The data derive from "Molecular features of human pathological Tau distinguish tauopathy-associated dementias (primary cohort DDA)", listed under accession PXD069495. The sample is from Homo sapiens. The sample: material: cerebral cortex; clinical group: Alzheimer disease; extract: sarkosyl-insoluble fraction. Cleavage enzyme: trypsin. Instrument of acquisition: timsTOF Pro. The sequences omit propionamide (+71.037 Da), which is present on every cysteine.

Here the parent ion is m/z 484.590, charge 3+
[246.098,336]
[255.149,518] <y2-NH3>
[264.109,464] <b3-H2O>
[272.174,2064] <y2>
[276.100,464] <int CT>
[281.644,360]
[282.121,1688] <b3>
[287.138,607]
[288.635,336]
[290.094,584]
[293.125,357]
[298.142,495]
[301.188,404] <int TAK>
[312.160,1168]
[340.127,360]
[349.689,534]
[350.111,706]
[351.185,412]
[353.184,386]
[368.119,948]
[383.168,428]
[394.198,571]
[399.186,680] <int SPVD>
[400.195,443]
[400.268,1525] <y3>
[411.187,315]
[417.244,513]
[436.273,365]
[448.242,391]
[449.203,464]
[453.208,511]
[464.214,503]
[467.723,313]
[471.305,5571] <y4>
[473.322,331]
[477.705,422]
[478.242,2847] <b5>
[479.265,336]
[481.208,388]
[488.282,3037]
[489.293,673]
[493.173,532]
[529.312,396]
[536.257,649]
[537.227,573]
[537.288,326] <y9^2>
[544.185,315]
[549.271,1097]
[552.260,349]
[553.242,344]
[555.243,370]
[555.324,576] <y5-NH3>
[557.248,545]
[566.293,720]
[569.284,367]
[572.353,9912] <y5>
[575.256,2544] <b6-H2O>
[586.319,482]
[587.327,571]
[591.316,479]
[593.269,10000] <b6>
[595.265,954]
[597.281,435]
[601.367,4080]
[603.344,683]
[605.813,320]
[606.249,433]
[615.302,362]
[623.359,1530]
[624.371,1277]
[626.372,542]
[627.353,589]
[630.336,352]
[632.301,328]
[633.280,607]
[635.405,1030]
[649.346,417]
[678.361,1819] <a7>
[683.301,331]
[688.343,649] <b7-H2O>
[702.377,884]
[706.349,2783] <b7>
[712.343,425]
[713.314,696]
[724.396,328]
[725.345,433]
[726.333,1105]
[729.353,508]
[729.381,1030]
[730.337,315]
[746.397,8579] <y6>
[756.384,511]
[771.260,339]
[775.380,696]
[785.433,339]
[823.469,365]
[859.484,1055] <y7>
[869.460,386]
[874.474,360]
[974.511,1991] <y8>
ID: HGSPVDICTAKPR, probability 99%
PTMs: only the fixed ones | Formula: C61H102N20O19S | Monoisotopic mass: 1450.7351 Da | Explained intensity: 54% | Bond coverage: 9 of 12 | Organism: Homo sapiens | Precursor neutral mass: 1450.748 Da | Peptide ends: one end was not made by the enzyme